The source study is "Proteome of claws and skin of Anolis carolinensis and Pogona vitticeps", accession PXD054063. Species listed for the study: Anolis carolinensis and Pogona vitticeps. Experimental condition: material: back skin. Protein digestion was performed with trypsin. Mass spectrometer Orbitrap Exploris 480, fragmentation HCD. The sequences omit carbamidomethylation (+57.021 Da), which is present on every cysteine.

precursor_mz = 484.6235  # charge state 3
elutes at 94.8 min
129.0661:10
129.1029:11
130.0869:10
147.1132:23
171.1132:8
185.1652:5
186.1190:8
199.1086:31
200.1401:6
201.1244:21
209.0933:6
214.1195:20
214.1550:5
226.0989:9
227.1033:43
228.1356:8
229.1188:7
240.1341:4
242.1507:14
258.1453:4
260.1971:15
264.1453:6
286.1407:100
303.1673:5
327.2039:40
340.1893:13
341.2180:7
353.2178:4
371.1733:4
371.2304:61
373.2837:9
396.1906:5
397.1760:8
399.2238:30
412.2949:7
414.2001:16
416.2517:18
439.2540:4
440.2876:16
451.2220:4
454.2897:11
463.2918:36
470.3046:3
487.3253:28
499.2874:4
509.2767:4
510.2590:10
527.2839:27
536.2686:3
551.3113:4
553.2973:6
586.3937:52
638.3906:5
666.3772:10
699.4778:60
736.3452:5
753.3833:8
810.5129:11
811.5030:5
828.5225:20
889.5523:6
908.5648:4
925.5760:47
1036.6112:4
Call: IGDIQPEIVNLLK
Reliability: confident, 99%
Formula: C66H114N16O20
Calculated monoisotopic mass: 1450.8395 Da
Precursor mass error: +6.3 ppm
Explained intensity: 86%
Cleavages seen: 11 of 12
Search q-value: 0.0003
Protein match: Collagen alpha-3(VI) chain isoform X2 (COL6A3, A0A6J0UD58)
Taxon: Pogona vitticeps
Annotation: y1-H2O (129.10), y1-NH3 (130.09), y1 (147.11), b2 (171.11), internal-PE-CO (199.11), internal-NL-CO (200.14), internal-DI-CO (201.12), internal-PE-H2O (209.09), internal-VN (214.12), internal-IQ-CO (214.16), internal-PE (227.10), internal-NL (228.14), internal-DI (229.12), internal-IQ (242.15), a3 (258.15), y2 (260.20), b3 (286.14), internal-IVN (327.20), internal-PEI (340.19), internal-NLL (341.22), a4 (371.23), y3 (373.28), b4 (399.22), internal-GDIQ (414.20), internal-PEIV (439.25), internal-IVNL (440.29), y8-H2O++ (454.29), y8++ (463.29), y4 (487.33), a5 (499.29), b5-H2O (509.28), b5-NH3 (510.26), b5 (527.28), internal-PEIVN (553.30), y5 (586.39), y6 (699.48), b7 (753.38), y7-H2O (810.51), y7 (828.52), y8 (925.58), y9-NH3 (1036.61)